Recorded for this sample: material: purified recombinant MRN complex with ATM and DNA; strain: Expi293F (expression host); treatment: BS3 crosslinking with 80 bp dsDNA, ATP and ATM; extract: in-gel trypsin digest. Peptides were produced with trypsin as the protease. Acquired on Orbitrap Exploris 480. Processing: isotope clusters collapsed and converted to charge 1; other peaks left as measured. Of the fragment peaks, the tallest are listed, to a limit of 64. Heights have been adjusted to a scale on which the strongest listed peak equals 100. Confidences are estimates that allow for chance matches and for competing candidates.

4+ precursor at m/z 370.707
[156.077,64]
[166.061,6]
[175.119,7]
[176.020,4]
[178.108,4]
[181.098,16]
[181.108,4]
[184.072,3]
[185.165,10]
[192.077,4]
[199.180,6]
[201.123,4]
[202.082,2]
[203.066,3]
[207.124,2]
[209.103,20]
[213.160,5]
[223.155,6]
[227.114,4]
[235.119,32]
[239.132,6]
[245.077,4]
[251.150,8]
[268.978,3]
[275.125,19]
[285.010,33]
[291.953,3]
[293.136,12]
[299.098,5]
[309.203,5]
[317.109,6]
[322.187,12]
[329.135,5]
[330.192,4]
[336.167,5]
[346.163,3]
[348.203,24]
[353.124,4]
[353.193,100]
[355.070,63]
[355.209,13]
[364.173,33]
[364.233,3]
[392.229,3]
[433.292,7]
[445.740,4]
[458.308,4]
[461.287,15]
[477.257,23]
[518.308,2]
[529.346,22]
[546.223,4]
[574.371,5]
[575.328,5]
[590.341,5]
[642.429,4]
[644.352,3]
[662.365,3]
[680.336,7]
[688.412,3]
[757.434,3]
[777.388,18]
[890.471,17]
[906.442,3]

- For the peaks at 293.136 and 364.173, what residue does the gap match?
  A residue mass of 71.037, that of alanine (A), matches the observed gap of 71.037.

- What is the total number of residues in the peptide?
  It has 14 residues.

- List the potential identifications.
  * LPHIIGGSDLIAHH: almost certain

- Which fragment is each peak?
  156.077	y1
364.173	y3
235.119	int PH
348.203	b3
477.257	y4
209.103	int AH
275.125	y2-H2O
890.471	b9
461.287	b4
293.136	y2
322.187	int IAH
251.150	int HI
433.292	a4
223.155	int HI-CO
317.109	int GGSD
239.132	y4++
575.328	int PHIIGG
574.371	b5
590.341	y5
330.192	b3-H2O
445.740	b9++
181.108	int AH-CO
346.163	y3-H2O
364.233	int HII
184.072	int GGS-H2O
757.434	b8-H2O
688.412	b7
906.442	y9
203.066	int SD
518.308	int PHIIG
202.082	int GGS
207.124	int PH-CO

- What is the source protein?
  Nibrin (NBN, O60934), residues 699 to 712.